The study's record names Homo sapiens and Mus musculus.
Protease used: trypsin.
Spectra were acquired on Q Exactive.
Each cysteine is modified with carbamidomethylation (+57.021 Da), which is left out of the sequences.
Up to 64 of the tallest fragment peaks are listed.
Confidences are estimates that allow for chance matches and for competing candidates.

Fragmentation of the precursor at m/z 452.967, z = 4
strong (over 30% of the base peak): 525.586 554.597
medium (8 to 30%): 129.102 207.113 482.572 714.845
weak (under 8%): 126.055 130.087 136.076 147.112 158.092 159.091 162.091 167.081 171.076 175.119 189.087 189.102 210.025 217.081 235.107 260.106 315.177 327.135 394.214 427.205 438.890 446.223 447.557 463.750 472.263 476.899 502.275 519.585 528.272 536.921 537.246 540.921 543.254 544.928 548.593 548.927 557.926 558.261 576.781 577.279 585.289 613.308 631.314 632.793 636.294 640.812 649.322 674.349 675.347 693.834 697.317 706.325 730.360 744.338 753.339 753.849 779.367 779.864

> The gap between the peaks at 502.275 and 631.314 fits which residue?
The gap comes to 129.039. The residue that fits is glutamate (E), residue mass 129.043.

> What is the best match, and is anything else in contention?
1) FSEMQNERREQAQR (prob. 0.99)

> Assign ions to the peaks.
158.092 y(1)-NH3+, 175.119 y(1)+, 189.087 int(SE-CO), 207.113 a(2)+, 217.081 int(SE), 235.107 b(2)+, 260.106 int(MQ), 315.177 y(7)+++, 394.214 y(6)++, 438.890 y(10)+++, 463.750 y(7)-NH3++, 472.263 y(7)++, 482.572 y(11)+++, 502.275 y(4)+, 525.586 y(12)+++, 528.272 y(8)-NH3++, 554.597 y(13)+++, 585.289 y(9)-NH3++, 613.308 y(5)-H2O+, 631.314 y(5)+, 649.322 y(10)-NH3++, 714.845 y(11)-NH3++, 753.849 b(12)++, 779.367 y(12)-NH3++, 779.864 y(12)-NH3++ 13C